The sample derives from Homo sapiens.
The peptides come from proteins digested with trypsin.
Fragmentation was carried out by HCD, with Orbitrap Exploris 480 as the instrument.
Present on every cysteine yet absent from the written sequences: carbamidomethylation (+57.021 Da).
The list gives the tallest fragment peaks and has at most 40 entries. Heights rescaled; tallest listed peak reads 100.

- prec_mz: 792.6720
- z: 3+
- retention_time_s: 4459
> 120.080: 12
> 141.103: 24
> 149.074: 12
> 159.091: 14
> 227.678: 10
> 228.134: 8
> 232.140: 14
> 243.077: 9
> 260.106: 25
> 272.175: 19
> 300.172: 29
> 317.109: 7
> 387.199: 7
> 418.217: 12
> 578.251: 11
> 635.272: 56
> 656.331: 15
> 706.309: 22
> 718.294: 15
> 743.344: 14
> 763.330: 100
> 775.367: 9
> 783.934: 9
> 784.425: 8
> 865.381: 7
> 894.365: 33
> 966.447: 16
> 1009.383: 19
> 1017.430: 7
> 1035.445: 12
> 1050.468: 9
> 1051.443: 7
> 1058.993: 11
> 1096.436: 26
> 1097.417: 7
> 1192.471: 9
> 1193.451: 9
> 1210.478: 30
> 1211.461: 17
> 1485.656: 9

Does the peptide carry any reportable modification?
None.

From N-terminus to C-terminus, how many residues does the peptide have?
The peptide is 21 residues long.

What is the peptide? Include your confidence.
{"LWSSEDFSTLNSDMGAGCWGR": 0.99}

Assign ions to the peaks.
763.330 y7, 635.272 y5, 894.365 y8, 1210.478 y11, 300.172 b2, 1096.436 y10, 260.106 int(MGA), 706.309 y6, 1009.383 y9, 272.175 a2, 718.294 b6, 159.091 immonium W, 232.140 y2, 418.217 y3, 1035.445 b9-H2O, 120.080 immonium F, 578.251 y4, 1193.451 y11-NH3, 1192.471 y11-H2O, 228.134 int(LN), 865.381 b7, 317.109 int(NSD), 387.199 b3

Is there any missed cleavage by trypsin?
None present.

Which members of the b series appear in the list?
b2, b3, b6 and b7.

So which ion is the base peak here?
The peak at m/z 763.330 is the ion y7, which here means the last 7 residues (GAGCWGR), charge 1+.